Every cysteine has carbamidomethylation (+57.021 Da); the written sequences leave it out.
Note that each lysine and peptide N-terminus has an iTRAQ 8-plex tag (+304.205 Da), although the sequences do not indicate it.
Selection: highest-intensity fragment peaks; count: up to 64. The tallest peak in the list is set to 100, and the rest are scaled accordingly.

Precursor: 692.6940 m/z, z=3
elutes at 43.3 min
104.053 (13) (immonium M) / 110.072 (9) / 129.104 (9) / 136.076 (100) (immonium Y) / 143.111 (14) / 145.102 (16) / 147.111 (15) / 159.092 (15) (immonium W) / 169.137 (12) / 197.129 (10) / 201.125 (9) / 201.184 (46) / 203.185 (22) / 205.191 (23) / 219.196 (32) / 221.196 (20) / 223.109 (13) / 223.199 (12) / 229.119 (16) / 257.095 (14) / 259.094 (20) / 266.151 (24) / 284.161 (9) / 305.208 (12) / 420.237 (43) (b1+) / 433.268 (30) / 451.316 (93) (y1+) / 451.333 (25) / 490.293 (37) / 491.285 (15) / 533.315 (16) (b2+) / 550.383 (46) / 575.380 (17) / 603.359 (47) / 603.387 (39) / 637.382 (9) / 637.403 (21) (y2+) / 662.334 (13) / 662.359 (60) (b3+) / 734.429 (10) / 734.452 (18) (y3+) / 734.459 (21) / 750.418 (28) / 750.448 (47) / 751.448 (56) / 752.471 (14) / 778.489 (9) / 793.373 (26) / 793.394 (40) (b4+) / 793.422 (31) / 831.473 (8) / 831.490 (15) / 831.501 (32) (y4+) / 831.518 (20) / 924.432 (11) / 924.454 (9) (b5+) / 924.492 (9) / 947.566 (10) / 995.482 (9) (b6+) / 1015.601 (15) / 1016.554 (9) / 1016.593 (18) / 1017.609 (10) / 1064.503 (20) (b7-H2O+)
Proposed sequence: DLEMMASYPPWK
Confidence in the match: very high, 99%
PTMs: only the fixed ones
Formula: C81[13C]14H146N20[15N]2O25S2
Calculated mass: 2075.0681 Da
Precursor error: -3.8 ppm
Share of listed intensity explained: 33%
Bond coverage: 10 of 11
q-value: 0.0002
Protein match: Collagen alpha-4(VI) chain-like (COL6A3, A0ABI7ZRI3)
Residues: 585-596
Species: Felis catus

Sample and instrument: Sample from Felis catus. Sample details: time: 7 days post-infection. Cleaved with trypsin. Source instrument: TripleTOF 5600.